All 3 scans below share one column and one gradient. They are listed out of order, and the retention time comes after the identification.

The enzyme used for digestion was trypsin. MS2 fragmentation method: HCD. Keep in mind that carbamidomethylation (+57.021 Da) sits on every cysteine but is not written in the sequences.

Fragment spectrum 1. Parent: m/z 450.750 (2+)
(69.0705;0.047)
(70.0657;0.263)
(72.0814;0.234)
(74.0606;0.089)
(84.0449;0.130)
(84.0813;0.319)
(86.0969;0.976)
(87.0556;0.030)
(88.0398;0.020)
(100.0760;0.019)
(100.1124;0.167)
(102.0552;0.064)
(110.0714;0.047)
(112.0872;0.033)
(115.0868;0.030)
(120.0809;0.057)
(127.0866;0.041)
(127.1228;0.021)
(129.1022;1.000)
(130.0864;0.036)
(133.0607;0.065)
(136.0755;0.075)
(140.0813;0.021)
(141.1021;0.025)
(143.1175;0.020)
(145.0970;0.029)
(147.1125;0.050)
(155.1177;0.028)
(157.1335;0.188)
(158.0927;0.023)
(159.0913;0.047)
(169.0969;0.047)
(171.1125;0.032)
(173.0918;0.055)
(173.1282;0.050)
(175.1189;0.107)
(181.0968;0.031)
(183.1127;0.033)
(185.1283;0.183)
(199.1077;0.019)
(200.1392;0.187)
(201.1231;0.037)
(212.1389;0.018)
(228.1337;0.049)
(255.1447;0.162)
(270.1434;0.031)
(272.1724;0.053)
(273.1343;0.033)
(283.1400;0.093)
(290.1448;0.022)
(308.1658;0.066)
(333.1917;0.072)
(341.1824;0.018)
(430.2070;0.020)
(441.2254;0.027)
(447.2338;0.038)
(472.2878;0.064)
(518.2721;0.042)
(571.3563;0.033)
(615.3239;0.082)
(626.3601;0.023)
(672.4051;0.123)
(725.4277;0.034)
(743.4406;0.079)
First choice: IATPANWK
Estimated confidence: 99%
Assigned peaks: 70.0657 is immonium P, 74.0606 is immonium T, 84.0813 is immonium K-NH3, 86.0969 is immonium L/I, 87.0556 is immonium N, 129.1022 is y(1)-H2O, 130.0864 is y(1)-NH3, 147.1125 is y(1), 157.1335 is a(2), 159.0913 is immonium W, 185.1283 is b(2), 270.1434 is ATP internal, 283.1400 is PAN internal, 308.1658 is y(5)(2+), 333.1917 is y(2), 341.1824 is ATPA internal, 430.2070 is y(3)-NH3, 447.2338 is y(3), 518.2721 is y(4), 615.3239 is y(5)
Retention time: 23.7 min

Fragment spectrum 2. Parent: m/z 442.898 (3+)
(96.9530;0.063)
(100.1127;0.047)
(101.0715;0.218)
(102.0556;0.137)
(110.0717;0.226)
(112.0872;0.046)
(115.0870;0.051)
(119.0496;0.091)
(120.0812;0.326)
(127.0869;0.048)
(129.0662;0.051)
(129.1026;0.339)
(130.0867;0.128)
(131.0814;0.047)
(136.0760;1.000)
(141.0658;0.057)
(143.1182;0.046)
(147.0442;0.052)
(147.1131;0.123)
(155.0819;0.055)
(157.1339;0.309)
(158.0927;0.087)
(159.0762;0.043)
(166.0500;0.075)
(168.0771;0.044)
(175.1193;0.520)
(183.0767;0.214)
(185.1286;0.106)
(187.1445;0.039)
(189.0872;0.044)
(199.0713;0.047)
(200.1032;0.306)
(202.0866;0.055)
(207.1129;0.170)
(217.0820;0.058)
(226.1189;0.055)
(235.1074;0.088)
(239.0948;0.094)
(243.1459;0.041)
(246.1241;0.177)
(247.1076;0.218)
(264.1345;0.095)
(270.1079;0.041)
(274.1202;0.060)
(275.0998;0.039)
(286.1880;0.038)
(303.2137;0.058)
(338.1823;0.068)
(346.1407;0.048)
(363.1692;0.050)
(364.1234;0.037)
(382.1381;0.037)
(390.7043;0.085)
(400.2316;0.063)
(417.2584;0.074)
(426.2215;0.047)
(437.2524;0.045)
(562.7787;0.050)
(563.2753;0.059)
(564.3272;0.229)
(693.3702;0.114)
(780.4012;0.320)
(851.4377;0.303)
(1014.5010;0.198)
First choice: IAQYASEFNKR
Estimated confidence: 99%
Assigned peaks: 101.0715 is immonium Q, 102.0556 is immonium E, 112.0872 is immonium R-NH3, 120.0812 is immonium F, 131.0814 is AS-CO internal, 136.0760 is immonium Y, 141.0658 is AS-H2O internal, 157.1339 is a(2), 158.0927 is y(1)-NH3, 159.0762 is AS internal, 175.1193 is y(1), 185.1286 is b(2), 189.0872 is SE-CO internal, 199.0713 is SE-H2O internal, 200.1032 is AQ internal, 207.1129 is YA-CO internal, 217.0820 is SE internal, 235.1074 is YA internal, 243.1459 is NK internal, 286.1880 is y(2)-NH3, 303.2137 is y(2), 338.1823 is y(5)-H2O(2+), 363.1692 is AQY internal, 390.7043 is y(6)(2+), 400.2316 is y(3)-NH3, 417.2584 is y(3), 426.2215 is y(7)(2+), 562.7787 is y(9)-H2O(2+), 563.2753 is y(9)-NH3(2+), 564.3272 is y(4), 693.3702 is y(5), 780.4012 is y(6), 851.4377 is y(7), 1014.5010 is y(8)
Retention time: 19.0 min

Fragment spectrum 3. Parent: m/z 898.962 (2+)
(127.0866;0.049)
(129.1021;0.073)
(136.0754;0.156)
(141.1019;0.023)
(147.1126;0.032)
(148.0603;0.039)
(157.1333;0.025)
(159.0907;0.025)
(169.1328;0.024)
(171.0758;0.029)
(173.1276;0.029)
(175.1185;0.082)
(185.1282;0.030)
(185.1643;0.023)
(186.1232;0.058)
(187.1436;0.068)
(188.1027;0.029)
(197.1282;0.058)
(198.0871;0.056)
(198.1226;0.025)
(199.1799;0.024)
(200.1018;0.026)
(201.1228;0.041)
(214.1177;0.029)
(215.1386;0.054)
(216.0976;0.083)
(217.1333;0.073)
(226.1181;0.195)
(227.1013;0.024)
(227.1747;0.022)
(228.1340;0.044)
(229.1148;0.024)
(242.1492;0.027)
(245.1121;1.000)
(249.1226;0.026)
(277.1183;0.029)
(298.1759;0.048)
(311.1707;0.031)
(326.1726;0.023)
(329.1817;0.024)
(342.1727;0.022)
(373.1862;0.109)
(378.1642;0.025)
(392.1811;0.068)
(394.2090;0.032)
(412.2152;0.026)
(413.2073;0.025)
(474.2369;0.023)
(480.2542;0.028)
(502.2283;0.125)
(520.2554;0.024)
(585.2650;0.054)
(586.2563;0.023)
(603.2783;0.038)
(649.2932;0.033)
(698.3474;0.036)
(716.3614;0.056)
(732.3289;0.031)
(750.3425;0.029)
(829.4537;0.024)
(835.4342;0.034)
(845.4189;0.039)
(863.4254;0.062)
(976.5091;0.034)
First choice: FPQFETLINTLTFPE
Estimated confidence: 99%
Assigned peaks: 148.0603 is y(1), 187.1436 is TL-CO internal, 188.1027 is NT-CO internal, 197.1282 is TL-H2O internal, 198.0871 is NT-H2O internal, 198.1226 is PQ-CO internal, 199.1799 is LI-CO internal, 215.1386 is TL internal, 216.0976 is NT internal, 217.1333 is a(2), 226.1181 is PQ internal, 227.1013 is y(2)-H2O, 227.1747 is LI internal, 228.1340 is IN internal, 245.1121 is y(2), 249.1226 is TF internal, 277.1183 is FE internal, 311.1707 is INT-H2O internal, 329.1817 is INT internal, 373.1862 is b(3), 378.1642 is FET internal, 392.1811 is y(3), 502.2283 is PQFE internal, 520.2554 is b(4), 603.2783 is PQFET internal, 649.2932 is b(5), 716.3614 is PQFETL internal, 732.3289 is b(6)-H2O, 750.3425 is b(6), 835.4342 is a(7), 845.4189 is b(7)-H2O, 863.4254 is b(7), 976.5091 is b(8)
Retention time: 76.0 min